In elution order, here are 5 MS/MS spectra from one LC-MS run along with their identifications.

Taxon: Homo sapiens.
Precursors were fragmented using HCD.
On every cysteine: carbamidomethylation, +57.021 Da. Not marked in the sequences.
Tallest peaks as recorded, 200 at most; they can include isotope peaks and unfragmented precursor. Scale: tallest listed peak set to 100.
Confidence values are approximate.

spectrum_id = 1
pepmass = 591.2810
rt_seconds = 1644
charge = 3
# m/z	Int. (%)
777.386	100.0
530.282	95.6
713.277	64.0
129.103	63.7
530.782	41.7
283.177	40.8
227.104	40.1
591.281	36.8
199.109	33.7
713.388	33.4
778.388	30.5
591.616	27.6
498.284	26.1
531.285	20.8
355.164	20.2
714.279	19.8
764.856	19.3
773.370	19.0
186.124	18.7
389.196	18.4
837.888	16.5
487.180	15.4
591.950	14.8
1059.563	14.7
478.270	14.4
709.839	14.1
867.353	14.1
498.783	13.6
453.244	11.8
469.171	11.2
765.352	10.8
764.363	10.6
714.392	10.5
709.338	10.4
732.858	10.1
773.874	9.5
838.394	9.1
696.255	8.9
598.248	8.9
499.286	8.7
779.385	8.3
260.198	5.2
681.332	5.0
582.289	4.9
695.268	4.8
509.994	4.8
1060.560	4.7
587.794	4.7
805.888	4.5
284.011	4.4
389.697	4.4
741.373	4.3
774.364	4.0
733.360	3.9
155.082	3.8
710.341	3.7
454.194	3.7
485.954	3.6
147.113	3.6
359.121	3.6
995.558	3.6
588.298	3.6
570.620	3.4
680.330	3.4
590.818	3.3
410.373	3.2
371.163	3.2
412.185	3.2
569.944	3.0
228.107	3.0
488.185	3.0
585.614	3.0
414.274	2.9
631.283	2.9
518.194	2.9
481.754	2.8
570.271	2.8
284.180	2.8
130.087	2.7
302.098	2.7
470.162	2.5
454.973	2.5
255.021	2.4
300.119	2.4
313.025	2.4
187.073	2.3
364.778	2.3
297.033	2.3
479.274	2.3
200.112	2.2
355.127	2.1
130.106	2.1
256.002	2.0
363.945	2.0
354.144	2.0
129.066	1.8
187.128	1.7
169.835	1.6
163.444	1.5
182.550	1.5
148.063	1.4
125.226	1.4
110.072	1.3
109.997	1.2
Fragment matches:
147.113  y1+
260.198  y2+
478.270  y4+
680.330  y6+
777.386  y7+
389.196  y7++
453.244  y8++
481.754  y9++
1059.563  y10+
530.282  y10++
587.794  y11++
709.338  y14++
773.370  y15++
837.888  y16++
227.104  b2+
355.164  b3+
412.185  b4+
598.248  b6+
713.277  b7+
867.353  b9+
129.103  y1-H2O+
130.087  y1-NH3+
414.274  y4-CH4SO+
713.388  y7-CH4SO+
995.558  y10-CH4SO+
498.284  y10-CH4SO++
741.373  y15-CH4SO++
764.363  y15-H2O++
764.856  y15-NH3++
805.888  y16-CH4SO++
695.268  b7-H2O+
696.255  b7-NH3+
199.109  a2+
569.944  precursor-CH4SO+++
591.281  precursor+++
155.082  internal PG
186.124  internal GK
187.073  internal GE
283.177  internal PGK
300.119  internal PSD
302.098  internal GED
359.121  internal GGED
518.194  internal PSDAM(+15.99)
582.289  internal PGKPSD
631.283  internal PSDAM(+15.99)L
130.106  y1-H2O+ 13C
187.128  internal GK 13C
200.112  a2+ 13C
228.107  b2+ 13C
284.180  internal PGK 13C
389.697  y7++ 13C
479.274  y4+ 13C
498.783  y10-CH4SO++ 13C
499.286  y10-CH4SO++ 13C2
530.782  y10++ 13C
531.285  y10++ 13C2
588.298  y11++ 13C
591.616  precursor+++ 13C
591.950  precursor+++ 13C2
709.839  y14++ 13C
710.341  y14++ 13C2
714.279  b7+ 13C
714.392  y7-CH4SO+ 13C
765.352  y15-NH3++ 13C
773.874  y15++ 13C
778.388  y7+ 13C
779.385  y7+ 13C2
838.394  y16++ 13C
1060.560  y10+ 13C
Sequence: PEQGGEDPGKPSDAM(+15.99)LK
Assignment confidence: confident, 99%
Error: +6.6 ppm; From protein: Phosphatase and actin regulator 4 (PHACTR4, Q8IZ21)

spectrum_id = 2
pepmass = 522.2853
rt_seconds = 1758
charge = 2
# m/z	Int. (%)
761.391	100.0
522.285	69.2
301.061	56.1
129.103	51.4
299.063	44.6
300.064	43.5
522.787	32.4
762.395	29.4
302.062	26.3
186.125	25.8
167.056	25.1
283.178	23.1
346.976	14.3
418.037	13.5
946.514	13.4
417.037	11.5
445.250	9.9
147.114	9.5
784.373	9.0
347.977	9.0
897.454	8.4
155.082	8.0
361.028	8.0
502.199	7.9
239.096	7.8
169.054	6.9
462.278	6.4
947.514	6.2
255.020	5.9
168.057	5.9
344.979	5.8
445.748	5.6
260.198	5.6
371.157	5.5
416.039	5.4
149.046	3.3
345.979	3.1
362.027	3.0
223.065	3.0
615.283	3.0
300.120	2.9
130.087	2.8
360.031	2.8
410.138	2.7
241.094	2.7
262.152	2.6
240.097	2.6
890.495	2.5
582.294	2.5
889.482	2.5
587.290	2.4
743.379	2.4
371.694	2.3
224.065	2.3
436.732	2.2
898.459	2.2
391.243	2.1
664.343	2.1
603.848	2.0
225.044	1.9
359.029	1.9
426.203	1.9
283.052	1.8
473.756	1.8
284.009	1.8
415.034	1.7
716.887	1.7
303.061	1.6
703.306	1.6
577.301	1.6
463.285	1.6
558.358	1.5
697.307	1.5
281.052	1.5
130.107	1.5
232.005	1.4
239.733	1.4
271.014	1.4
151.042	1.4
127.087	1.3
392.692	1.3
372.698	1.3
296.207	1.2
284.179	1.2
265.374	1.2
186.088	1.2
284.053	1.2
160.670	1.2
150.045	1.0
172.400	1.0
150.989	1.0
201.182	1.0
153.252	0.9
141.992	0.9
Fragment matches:
147.114  y1+
260.198  y2+
391.243  y3+
462.278  y4+
577.301  y5+
664.343  y6+
761.391  y7+
889.482  y8+
445.250  y8++
946.514  y9+
473.756  y9++
155.082  b2+
283.178  b3+
582.294  b6+
784.373  b8+
392.692  b8++
897.454  b9+
129.103  y1-H2O+
130.087  y1-NH3+
743.379  y7-H2O+
436.732  y8-NH3++
127.087  a2+
522.285  precursor++
300.120  internal PSD
371.157  internal PSDA
502.199  internal PSDAM
615.283  internal PSDAML
130.107  y1-H2O+ 13C
284.179  b3+ 13C
445.748  y8++ 13C
463.285  y4+ 13C
522.787  precursor++ 13C
762.395  y7+ 13C
898.459  b9+ 13C
947.514  y9+ 13C
Sequence: PGKPSDAMLK
Assignment confidence: confident, 99%
Error: +7.6 ppm; From protein: Phosphatase and actin regulator 4 (PHACTR4, Q8IZ21)

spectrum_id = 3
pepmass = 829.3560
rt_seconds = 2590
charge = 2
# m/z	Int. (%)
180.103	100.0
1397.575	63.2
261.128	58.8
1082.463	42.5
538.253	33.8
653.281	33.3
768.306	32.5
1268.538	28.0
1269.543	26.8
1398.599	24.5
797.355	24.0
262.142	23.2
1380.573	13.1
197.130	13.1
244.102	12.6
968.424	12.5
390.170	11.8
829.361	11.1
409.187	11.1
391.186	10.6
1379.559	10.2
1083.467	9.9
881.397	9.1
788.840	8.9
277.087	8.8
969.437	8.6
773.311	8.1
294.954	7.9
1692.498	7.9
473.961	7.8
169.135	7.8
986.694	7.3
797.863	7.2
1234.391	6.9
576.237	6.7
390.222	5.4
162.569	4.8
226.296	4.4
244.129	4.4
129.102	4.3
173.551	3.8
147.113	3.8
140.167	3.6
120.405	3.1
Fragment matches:
147.113  y1+
262.142  y2+
391.186  y3+
538.253  y4+
653.281  y5+
768.306  y6+
881.397  y7+
968.424  y8+
1082.463  y9+
1268.538  y11+
1397.575  y12+
261.128  b2+
390.170  b3+
576.237  b5+
129.102  y1-H2O+
244.129  y2-H2O+
1379.559  y12-H2O+
197.130  b2-CH4SO+
797.355  precursor-CH4SO++
277.087  internal M(+15.99)E
797.863  precursor-CH4SO++ 13C
1083.467  y9+ 13C
1269.543  y11+ 13C
1380.573  y12-H2O+ 13C
Sequence: LM(+15.99)EGENSLDDFEDK
Assignment confidence: confident, 99%
Error: +9.0 ppm; From protein: Interferon-induced protein with tetratricopeptide repeats 2 (IFIT2, P09913)

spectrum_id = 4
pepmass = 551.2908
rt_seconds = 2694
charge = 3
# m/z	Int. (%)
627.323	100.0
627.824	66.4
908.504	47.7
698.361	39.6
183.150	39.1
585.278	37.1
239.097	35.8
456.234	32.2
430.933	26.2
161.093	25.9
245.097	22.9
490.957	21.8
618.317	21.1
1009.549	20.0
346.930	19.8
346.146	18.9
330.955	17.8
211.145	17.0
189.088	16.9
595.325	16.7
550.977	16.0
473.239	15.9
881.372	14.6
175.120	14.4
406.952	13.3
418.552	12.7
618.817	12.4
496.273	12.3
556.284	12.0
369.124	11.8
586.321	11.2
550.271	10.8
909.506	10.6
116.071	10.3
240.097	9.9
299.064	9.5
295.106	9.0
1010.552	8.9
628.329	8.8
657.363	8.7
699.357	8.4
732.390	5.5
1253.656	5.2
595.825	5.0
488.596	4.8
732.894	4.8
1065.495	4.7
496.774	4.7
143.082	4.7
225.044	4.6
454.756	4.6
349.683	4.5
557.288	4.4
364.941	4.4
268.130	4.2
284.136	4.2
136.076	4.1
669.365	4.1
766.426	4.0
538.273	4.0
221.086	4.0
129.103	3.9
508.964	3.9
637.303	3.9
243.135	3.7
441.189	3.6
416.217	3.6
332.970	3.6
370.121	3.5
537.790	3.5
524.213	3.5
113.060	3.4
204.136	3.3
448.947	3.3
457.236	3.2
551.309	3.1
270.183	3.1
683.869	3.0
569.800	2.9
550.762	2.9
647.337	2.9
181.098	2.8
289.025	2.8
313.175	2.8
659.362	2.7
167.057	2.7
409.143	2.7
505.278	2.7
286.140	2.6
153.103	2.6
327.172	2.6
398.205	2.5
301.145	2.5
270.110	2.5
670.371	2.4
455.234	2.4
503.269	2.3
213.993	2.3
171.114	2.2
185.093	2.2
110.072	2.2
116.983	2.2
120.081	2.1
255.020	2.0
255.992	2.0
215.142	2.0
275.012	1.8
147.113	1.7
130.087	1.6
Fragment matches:
175.120  y1+
456.234  y4+
585.278  y5+
698.361  y6+
349.683  y6++
908.504  y8+
454.756  y8++
1009.549  y9+
505.278  y9++
627.323  y11++
683.869  y12++
732.390  y13++
488.596  y13+++
189.088  b2+
286.140  b3+
496.273  b5+
1253.656  b12+
284.136  y5-H2O++
569.800  y10-H2O++
595.325  y11-CH4SO++
618.317  y11-H2O++
268.130  b3-H2O+
161.093  a2+
183.150  internal PL-CO
185.093  internal SP
211.145  internal PL
215.142  internal LE-CO
243.135  internal LE
245.097  internal PM(+15.99)
346.146  internal PM(+15.99)T
455.234  internal PLPM(+15.99)
556.284  internal PLPM(+15.99)T
669.365  internal PM(+15.99)TPIL
110.072  H immonium
457.236  y4+ 13C
557.288  internal PLPM(+15.99)T 13C
595.825  y11-CH4SO++ 13C
618.817  y11-H2O++ 13C
627.824  y11++ 13C
628.329  y11++ 13C2
670.371  internal PM(+15.99)TPIL 13C
699.357  y6+ 13C
732.894  y13++ 13C
909.506  y8+ 13C
1010.552  y9+ 13C
Sequence: TSPLPM(+15.99)TPILEGSHR
Assignment confidence: confident, 99%
Error: +6.4 ppm; From protein: Phosphatase and actin regulator 4 (PHACTR4, Q8IZ21)

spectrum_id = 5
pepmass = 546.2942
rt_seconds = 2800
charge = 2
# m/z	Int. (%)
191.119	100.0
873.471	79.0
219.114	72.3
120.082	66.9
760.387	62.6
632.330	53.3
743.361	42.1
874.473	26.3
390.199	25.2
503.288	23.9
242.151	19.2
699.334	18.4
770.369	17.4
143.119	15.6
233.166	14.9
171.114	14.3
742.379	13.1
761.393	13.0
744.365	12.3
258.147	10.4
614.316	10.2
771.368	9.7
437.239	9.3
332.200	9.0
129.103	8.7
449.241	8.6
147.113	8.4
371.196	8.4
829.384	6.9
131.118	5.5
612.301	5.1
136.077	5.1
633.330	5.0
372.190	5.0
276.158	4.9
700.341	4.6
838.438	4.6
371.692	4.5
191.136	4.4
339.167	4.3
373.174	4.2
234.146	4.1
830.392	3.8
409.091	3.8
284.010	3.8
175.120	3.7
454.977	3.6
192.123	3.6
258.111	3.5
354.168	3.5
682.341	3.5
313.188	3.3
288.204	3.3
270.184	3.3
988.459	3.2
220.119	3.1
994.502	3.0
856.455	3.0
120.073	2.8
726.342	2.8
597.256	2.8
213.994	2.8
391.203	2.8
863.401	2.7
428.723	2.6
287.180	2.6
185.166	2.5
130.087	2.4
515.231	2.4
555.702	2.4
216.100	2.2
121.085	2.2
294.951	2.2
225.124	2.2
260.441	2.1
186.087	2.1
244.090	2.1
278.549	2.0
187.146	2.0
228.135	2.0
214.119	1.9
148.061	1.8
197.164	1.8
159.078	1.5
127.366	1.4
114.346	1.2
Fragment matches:
147.113  y1+
276.158  y2+
390.199  y3+
503.288  y4+
632.330  y5+
760.387  y6+
873.471  y7+
437.239  y7++
219.114  b2+
332.200  b3+
129.103  y1-H2O+
130.087  y1-NH3+
258.147  y2-H2O+
372.190  y3-H2O+
373.174  y3-NH3+
614.316  y5-H2O+
742.379  y6-H2O+
743.361  y6-NH3+
371.692  y6-H2O++
856.455  y7-NH3+
428.723  y7-NH3++
191.119  a2+
228.135  internal LN
242.151  internal LQ
258.111  internal QE
371.196  internal LQE
120.082  F immonium
121.085  F immonium 13C
192.123  a2+ 13C
220.119  b2+ 13C
391.203  y3+ 13C
633.330  y5+ 13C
744.365  y6-NH3+ 13C
761.393  y6+ 13C
874.473  y7+ 13C
Sequence: AFLQELNEK
Assignment confidence: confident, 99%
Error: +7.3 ppm; From protein: Interferon-induced protein with tetratricopeptide repeats 2 (IFIT2, P09913)